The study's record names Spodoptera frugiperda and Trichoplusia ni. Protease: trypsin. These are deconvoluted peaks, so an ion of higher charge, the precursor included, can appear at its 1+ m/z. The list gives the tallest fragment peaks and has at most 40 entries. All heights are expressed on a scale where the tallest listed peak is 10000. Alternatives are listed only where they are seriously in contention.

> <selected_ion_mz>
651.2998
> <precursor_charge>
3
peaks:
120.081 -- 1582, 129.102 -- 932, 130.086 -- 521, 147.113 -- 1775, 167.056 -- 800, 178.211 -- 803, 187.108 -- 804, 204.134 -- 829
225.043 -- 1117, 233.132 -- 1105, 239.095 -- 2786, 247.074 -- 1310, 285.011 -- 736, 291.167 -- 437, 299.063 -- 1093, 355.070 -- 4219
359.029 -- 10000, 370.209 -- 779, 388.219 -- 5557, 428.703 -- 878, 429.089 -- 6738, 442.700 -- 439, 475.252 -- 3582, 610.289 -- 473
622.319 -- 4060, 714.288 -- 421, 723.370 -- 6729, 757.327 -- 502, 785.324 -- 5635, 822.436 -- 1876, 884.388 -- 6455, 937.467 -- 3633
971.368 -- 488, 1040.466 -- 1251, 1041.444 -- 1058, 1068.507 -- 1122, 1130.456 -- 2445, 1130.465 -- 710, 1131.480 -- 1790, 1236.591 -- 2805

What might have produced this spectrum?
FQGHDEAVMDVTFSPSGK (0.99)

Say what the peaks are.
120.081 imm F, 129.102 y1-H2O, 130.086 y1-NH3, 147.113 y1, 187.108 y2-NH3, 204.134 y2, 247.074 int MD, 291.167 y3, 370.209 y4-H2O, 388.219 y4, 442.700 b8++, 475.252 y5, 622.319 y6, 714.288 b6, 723.370 y7, 757.327 a7, 785.324 b7, 822.436 y8, 884.388 b8, 937.467 y9, 1068.507 y10, 1130.456 b10

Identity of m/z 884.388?
The signal at m/z 884.388 corresponds to b8, namely the first 8 residues (FQGHDEAV), charge 1+.

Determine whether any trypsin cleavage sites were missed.
Missed cleavages: none.

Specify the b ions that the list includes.
b6, b7, b8 and b10.